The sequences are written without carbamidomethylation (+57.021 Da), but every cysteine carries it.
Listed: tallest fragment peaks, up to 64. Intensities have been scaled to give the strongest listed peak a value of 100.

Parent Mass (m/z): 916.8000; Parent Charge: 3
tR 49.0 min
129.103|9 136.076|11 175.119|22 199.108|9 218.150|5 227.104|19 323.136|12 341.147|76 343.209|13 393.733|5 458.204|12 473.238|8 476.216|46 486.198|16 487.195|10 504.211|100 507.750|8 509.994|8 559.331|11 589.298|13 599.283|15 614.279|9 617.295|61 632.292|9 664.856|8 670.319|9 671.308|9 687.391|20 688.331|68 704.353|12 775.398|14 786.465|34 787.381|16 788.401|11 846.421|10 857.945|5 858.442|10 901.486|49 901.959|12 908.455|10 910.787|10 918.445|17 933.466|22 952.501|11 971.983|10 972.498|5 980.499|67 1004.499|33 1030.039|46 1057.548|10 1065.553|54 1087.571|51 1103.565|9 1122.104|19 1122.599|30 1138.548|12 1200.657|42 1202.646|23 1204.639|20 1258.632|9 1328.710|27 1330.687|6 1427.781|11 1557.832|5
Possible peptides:
1. (ac)-EGNYLAVGTSSAEVQLWDVQQQKR - probable
Mods: acetylation on the N-terminus; Calculated mass: 2747.3515 Da; Mass error: +9.7 ppm; Explained intensity: 40%; Cleavages seen: 14 of 23; Source protein: Cell division cycle protein 20 homolog (CDC20, Q12834); Taxon: Homo sapiens; Precursor neutral mass: 2747.378 Da; Residues whose order the peaks leave open: E1-Y4, G8-S10, S11-E13, Q21-K23
What each peak is: 175.119 y1, 559.331 y4, 687.391 y5, 786.465 y6, 393.733 y6^2, 901.486 y7, 1087.571 y8, 1200.657 y9, 1328.710 y10, 664.856 y10^2, 1427.781 y11, 857.945 y14^2, 980.499 y17^2, 1030.039 y18^2, 1065.553 y19^2, 1122.104 y20^2, 971.983 y17-NH3^2, 910.787 parent-H2O^3, 136.076 imm Y, 858.442 y14^2 13C, 1122.599 y20^2 13C

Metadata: Source species: Homo sapiens. Enzyme: trypsin. The spectra were recorded with HCD fragmentation.